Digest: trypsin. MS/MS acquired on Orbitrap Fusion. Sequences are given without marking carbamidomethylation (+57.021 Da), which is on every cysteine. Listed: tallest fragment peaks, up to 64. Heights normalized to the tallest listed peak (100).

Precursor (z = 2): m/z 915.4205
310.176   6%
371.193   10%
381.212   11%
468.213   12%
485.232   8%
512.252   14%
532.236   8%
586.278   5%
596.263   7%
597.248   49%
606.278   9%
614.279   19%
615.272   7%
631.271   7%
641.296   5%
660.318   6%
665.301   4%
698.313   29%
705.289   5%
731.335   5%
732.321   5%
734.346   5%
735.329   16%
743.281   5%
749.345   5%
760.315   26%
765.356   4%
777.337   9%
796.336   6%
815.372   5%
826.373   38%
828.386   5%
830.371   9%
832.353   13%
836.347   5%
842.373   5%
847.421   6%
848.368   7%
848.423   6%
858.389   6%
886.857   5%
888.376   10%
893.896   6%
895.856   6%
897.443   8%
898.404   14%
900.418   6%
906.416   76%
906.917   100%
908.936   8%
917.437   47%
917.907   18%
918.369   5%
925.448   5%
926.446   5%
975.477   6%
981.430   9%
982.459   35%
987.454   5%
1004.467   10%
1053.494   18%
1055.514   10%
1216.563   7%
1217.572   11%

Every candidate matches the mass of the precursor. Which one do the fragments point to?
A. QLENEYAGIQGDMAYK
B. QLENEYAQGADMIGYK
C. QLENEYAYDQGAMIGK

Selected: A, QLENEYAGIQGDMAYK.

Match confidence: 99%
Assignments: 310.176 y2 | 371.193 b3 | 381.212 y3 | 468.213 b4-NH3 | 485.232 b4 | 512.252 y4 | 586.278 a5 | 596.263 b5-H2O | 597.248 b5-NH3 | 614.279 b5 | 749.345 a6 | 760.315 b6-NH3 | 777.337 b6 | 830.371 b7-H2O | 842.373 y15-H2O++ | 848.368 b7 | 888.376 b8-NH3 | 906.416 precursor-H2O++ | 906.917 precursor-NH3++ | 925.448 y8 | 926.446 y8 M+1 | 982.459 y9 | 1053.494 y10 | 1216.563 y11